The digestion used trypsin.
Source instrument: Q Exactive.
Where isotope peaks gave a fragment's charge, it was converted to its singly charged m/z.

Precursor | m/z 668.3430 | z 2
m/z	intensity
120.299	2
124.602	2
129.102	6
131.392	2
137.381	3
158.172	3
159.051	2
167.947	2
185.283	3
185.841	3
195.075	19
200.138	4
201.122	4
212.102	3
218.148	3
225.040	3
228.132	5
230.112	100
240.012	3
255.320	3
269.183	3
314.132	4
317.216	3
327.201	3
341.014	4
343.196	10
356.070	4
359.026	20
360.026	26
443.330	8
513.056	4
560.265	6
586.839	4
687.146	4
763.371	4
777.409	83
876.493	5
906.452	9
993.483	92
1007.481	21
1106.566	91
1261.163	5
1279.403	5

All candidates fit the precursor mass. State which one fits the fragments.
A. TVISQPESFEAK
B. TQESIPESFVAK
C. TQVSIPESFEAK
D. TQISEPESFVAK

Answer: D
Ion matches (b and y): 2 for A, 5 for B, 3 for C and 8 for D.

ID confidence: high, 99%
Interpreted peaks: b2 230.112, y9 993.483, y10 1106.566, y7 777.409, b3 343.196, y8 906.452, internal PESFV 560.265, y1-H2O 129.102, y2-H2O 200.138, y2-NH3 201.122, internal SEP 314.132, y3 317.216, b2-H2O 212.102, y2 218.148